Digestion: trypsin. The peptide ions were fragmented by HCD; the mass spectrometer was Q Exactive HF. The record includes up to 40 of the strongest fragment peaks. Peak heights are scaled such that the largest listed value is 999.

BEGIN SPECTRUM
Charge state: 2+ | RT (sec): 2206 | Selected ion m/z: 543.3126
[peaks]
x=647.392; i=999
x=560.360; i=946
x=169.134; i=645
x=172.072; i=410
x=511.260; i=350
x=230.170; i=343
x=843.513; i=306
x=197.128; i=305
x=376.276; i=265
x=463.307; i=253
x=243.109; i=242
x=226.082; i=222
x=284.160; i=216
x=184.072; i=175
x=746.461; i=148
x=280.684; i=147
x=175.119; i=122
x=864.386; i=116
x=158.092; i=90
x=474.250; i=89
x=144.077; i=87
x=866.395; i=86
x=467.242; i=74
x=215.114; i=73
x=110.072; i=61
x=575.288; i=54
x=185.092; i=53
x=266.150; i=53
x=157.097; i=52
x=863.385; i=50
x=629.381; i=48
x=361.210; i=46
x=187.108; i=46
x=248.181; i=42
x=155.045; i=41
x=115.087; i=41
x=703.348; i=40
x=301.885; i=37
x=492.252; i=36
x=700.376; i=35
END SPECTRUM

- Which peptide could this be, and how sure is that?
  NGAPVSPSK[+229.1629] - 0.99

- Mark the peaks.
  647.392  y4
560.360  y3
169.134  internal PV-CO
172.072  b2
230.170  whole tag
843.513  y6
197.128  internal PV
376.276  y1
463.307  y2
243.109  b3
226.082  b3-NH3
284.160  internal PVS
746.461  y5
144.077  a2
215.114  a3
185.092  internal SP
266.150  internal PVS-H2O
157.097  internal SP-CO
629.381  y4-H2O
187.108  internal VS
155.045  b2-NH3

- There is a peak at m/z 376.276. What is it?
  Peak m/z 376.276 -> y1: the last residue (K), charge 1+.

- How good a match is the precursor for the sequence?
  Compared with the calculated m/z (543.3113), the error amounts to +2.5 ppm.

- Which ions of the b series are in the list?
  b2 and b3.